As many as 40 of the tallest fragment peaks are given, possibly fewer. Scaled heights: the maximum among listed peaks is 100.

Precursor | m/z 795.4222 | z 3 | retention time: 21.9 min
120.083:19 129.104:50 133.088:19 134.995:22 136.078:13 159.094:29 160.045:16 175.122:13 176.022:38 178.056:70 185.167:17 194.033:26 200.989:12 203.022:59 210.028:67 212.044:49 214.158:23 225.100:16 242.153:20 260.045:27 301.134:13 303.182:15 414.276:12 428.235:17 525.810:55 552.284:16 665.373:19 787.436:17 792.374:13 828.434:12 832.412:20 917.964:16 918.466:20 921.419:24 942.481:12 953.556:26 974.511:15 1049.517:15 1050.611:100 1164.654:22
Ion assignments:
* 921.419 = y7
* 918.466 = y15 2+ 13C
* 185.167 = a2
* 917.964 = y15 2+
* 974.511 = y16 2+
* 1049.517 = y8
* 303.182 = y2
* 175.122 = y1
* 792.374 = y6
Possible peptides: {"LVSHLTSQLNELKEQMTEQR": "high"}
Mods: none
Chemical formula: C100H170N30O35S
Calculated monoisotopic mass: 2383.2166 Da
Mass error: +11.8 ppm
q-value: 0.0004
Protein: Inositol 1,4,5-trisphosphate-gated calcium channel ITPR3 (Itpr3, P70227)
Protein positions: 2634-2653
Protein's organism: Mus musculus
Measured neutral mass: 2383.245 Da

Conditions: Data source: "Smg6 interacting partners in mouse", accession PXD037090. The analysed material came from Mus musculus. Peptides were produced with trypsin as the protease. The measurements used LTQ Orbitrap Elite as the mass spectrometer and HCD for fragmentation.